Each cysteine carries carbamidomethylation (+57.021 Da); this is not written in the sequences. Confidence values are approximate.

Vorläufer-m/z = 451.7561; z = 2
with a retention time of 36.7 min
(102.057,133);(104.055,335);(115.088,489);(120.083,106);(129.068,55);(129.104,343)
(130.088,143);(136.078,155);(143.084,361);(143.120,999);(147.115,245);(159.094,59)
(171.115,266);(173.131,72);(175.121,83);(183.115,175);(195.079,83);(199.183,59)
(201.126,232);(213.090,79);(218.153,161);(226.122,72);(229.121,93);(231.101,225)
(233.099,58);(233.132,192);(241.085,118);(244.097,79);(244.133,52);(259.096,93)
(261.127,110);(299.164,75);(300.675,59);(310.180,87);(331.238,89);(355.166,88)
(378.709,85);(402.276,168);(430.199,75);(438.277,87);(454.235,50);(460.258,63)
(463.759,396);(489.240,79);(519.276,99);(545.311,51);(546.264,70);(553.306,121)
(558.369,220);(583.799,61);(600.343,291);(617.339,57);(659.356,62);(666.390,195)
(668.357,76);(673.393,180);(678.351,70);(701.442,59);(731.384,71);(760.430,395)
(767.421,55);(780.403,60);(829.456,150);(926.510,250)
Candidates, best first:
1. AASDGVAIAK (prob. 99%)
Molecular formula: C38H67N11O14; Precursor mass error: +11.9 ppm; Explained intensity: 31%; Cleavages seen: 7 of 9; Measured neutral mass: 901.498 Da; Termini: one end was not made by the enzyme
Peak annotations: a2 115.088 | y1-H2O 129.104 | y1-NH3 130.088 | b2 143.084 | y1 147.115 | y2-NH3 201.126 | y2 218.153 | y3 331.238 | y4 402.276 | y6 558.369 | y7 673.393 | y8 760.430

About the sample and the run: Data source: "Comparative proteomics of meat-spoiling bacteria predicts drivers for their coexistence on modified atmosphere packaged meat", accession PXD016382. Recorded for this sample: material: bacterial cells; medium: meat simulation medium; time: exponential growth phase. enzyme=trypsin. Precursors were fragmented using HCD; instrument: Q Exactive HF-X.